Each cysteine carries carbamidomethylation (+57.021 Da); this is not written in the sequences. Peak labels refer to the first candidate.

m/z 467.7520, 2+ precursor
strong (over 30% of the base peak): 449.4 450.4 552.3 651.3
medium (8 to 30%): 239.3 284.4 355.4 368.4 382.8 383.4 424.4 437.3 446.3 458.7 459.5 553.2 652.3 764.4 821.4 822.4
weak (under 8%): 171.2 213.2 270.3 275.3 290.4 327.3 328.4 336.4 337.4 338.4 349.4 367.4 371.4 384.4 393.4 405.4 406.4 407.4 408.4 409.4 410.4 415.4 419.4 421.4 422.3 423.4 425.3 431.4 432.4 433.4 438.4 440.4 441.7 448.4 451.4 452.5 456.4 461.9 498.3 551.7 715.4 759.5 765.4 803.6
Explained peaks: 437.3: y3 +FDR, 552.3: y4 +D, 651.3: y5 +V, 764.4: y6 +I, 382.8: y6++, 821.4: y7 +G, 171.2: b2 +IG, 284.4: b3 +I, 383.4: b4 +V, 498.3: b5 +D, 458.7: prec-H2O++, 384.4: b4 iso1, 438.4: y3 iso1, 553.2: y4 iso1, 652.3: y5 iso1, 765.4: y6 iso1, 822.4: y7 iso1
Candidates, best first:
* IGIVDFDR [very high, 99%]
PTMs: none
Formula: C42H67N11O13
Calculated mass: 933.4920 Da
Bond coverage: 5 of 7
Protein match: Outer membrane protein (BB_0796, O51736)
Location: 24-31
Species: Borreliella burgdorferi
Observed mass: 933.489 Da
Residues the ladder does not order: F6-R8

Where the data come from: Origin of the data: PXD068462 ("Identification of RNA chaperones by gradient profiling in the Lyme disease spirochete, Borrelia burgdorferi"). Sampled organism(s): Borreliella burgdorferi. The sample: run type: fraction series; strain: B31-5A4; material: cell lysate; medium: BSK-II medium; extract: glycerol gradient 10-40% fraction; fraction: fraction 1. Proteolysis: trypsin. Instrument = LTQ Orbitrap Velos; fragmentation = CID. MS2 resolution: low (0.5 m/z tolerance).